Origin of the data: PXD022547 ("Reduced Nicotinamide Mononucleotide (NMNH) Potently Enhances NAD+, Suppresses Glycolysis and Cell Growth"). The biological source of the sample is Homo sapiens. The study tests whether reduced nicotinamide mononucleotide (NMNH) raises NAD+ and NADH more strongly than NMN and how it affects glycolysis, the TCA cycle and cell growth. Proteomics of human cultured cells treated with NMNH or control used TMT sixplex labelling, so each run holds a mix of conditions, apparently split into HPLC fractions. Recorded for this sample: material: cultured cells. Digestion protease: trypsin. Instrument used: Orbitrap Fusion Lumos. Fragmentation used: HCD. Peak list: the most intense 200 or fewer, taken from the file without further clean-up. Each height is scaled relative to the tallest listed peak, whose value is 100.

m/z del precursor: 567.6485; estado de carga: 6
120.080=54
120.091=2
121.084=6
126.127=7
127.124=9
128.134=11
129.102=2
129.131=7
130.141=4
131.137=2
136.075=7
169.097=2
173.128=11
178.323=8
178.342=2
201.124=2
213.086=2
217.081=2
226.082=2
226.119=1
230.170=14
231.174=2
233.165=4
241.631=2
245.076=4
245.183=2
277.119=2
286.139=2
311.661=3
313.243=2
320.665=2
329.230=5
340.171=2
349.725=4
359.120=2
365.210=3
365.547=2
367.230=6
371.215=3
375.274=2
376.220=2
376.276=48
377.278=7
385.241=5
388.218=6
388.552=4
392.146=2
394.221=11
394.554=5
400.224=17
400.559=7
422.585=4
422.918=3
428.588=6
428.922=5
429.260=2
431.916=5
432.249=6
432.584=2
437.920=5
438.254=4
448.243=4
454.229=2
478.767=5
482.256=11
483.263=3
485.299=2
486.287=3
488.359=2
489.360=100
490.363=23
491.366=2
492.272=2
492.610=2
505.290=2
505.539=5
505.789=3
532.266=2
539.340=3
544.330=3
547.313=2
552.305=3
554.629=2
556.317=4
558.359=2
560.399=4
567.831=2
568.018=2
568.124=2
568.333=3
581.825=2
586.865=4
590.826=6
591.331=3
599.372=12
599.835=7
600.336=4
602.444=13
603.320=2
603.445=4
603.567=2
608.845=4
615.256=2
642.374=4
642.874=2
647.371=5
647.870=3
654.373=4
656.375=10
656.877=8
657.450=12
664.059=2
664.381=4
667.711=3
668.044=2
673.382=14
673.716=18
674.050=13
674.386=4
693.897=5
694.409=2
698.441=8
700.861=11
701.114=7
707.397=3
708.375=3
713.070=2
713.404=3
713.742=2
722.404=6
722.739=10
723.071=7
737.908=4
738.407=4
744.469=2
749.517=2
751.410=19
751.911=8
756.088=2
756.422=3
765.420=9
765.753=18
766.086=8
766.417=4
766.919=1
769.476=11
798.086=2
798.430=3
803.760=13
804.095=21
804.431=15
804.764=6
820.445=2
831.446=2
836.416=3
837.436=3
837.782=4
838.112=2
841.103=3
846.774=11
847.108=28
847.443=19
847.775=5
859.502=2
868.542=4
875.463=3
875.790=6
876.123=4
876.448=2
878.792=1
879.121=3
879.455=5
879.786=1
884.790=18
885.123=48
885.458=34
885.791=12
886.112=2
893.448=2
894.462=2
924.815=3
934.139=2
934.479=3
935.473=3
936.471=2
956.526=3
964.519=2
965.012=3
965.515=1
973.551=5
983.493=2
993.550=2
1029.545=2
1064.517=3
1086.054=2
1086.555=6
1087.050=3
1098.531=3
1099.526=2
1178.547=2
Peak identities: 376.276 [y1], 489.360 [y2], 245.183 [y2^2+], 602.444 [y3], 749.517 [y4], 367.230 [b1], 482.256 [b2], 241.631 [b2^2+], 320.665 [b4^2+], 556.317 [b7^2+], 371.215 [b7^3+], 599.835 [b8^2+], 400.224 [b8^3+], 656.375 [b9^2+], 437.920 [b9^3+], 737.908 [b10^2+], 492.272 [b10^3+], 673.382 [b13^3+], 722.404 [b14^3+], 765.420 [b15^3+], 803.760 [b16^3+], 846.774 [b17^3+], 884.790 [b18^3+], 311.661 [b4-H2O^2+], 340.171 [b5-H2O^2+], 547.313 [b7-H2O^2+], 590.826 [b8-H2O^2+], 647.371 [b9-H2O^2+], 173.128 [internal SI-CO], 201.124 [internal SI], 217.081 [internal ED-CO], 245.076 [internal ED], 277.119 [internal FE], 359.120 [internal DEN], 392.146 [internal FED], 544.330 [internal GEK(tmt)], 707.397 [internal YGEK(tmt)], 120.080 [immonium F], 136.075 [immonium Y], 230.170 [tag ion], 126.127 [reporter ion], 127.124 [reporter ion], 128.134 [reporter ion], 129.131 [reporter ion], 130.141 [reporter ion], 131.137 [reporter ion], 121.084 [immonium F isotope], 231.174 [tag ion isotope], 377.278 [y1 isotope], 400.559 [b8^3+ isotope], 438.254 [b9^3+ isotope], 483.263 [b2 isotope], 490.363 [y2 isotope], 491.366 [y2 2nd isotope], 492.610 [b10^3+ isotope], 591.331 [b8-H2O^2+ isotope], 600.336 [b8^2+ isotope], 603.445 [y3 isotope], 647.870 [b9-H2O^2+ isotope], 656.877 [b9^2+ isotope], 673.716 [b13^3+ isotope], 674.050 [b13^3+ 2nd isotope], 674.386 [b13^3+ 3rd isotope], 722.739 [b14^3+ isotope], 723.071 [b14^3+ 2nd isotope], 738.407 [b10^2+ isotope], 765.753 [b15^3+ isotope], 766.086 [b15^3+ 2nd isotope], 766.417 [b15^3+ 3rd isotope], 804.095 [b16^3+ isotope], 804.431 [b16^3+ 2nd isotope], 804.764 [b16^3+ 3rd isotope], 847.108 [b17^3+ isotope], 847.443 [b17^3+ 2nd isotope], 847.775 [b17^3+ 3rd isotope], 885.123 [b18^3+ isotope], 885.458 [b18^3+ 2nd isotope], 885.791 [b18^3+ 3rd isotope]
Possible peptides: {"(tmt)-HN(deam)GTGGK(tmt)SIYGEK(tmt)FEDENFILK(tmt)": "98%"}
Mods: a TMT 6/10/11-plex tag on the N-terminus, deamidation on N2, a TMT 6/10/11-plex tag on K7, a TMT 6/10/11-plex tag on K13 and a TMT 6/10/11-plex tag on K22
Formula: C143[13C]16H246N32[15N]4O45
Theoretical neutral mass: 3399.8486 Da
Error: -0.4 ppm
Backbone bonds with an ion: 16 of 21
Protein: Peptidyl-prolyl cis-trans isomerase A (PPIA, P62937)
Residues: 70-91
Residues whose order the peaks leave open: G3-T4, G5-K7, G11-K13